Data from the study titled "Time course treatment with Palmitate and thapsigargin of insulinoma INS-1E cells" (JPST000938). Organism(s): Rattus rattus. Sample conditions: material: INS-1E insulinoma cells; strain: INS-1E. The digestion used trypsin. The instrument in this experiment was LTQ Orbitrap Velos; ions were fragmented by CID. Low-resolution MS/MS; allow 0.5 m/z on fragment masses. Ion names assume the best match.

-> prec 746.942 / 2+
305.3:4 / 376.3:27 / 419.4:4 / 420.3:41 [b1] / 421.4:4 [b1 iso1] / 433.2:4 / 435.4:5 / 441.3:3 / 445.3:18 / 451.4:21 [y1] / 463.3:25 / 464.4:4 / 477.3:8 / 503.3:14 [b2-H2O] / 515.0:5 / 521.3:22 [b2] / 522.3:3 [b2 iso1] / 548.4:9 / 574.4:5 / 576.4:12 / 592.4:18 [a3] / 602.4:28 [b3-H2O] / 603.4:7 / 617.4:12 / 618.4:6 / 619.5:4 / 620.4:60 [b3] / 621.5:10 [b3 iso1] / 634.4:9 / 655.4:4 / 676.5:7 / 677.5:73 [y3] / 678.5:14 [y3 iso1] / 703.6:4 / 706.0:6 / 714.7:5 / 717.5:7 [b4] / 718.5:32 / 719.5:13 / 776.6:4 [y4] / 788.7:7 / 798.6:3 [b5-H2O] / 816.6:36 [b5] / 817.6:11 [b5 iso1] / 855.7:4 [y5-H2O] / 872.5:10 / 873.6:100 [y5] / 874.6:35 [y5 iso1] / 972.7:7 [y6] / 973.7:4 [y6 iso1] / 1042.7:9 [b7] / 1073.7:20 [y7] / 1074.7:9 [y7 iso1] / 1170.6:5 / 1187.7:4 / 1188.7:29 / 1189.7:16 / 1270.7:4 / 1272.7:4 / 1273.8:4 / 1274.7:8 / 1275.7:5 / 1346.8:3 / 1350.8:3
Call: [iTRAQ8plex]-DTVPVPEK[iTRAQ8plex]
How sure: 0.99
Modifications: an iTRAQ 8-plex tag on the N-terminus and an iTRAQ 8-plex tag on K8; Elemental formula: C53[13C]14H113N15[15N]2O20; Calculated monoisotopic mass: 1491.8758 Da; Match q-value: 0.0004; Protein: Protein CMSS1 (Cmss1, Q5FVR6); Residues: 37-44; Measured neutral mass: 1491.869 Da